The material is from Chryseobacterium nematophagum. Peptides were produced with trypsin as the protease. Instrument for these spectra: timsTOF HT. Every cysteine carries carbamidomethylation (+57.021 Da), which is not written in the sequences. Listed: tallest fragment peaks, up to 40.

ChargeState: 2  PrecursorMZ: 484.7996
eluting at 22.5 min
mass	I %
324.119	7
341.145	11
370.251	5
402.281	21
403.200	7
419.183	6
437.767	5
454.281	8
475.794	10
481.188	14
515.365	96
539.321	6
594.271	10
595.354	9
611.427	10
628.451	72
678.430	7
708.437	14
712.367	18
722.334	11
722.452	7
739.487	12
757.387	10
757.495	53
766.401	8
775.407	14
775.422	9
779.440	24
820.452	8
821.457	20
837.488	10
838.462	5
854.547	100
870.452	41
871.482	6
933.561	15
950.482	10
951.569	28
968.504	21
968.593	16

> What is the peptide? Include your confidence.
NPEILVKR
P(correct): 99%
Other candidates: none in contention

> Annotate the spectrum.
324.12	b3-NH3
341.15	b3
402.28	y3
475.79	precursor-H2O^2
515.37	y4
611.43	y5-NH3
628.45	y5
739.49	y6-H2O
757.50	y6
854.55	y7
968.59	precursor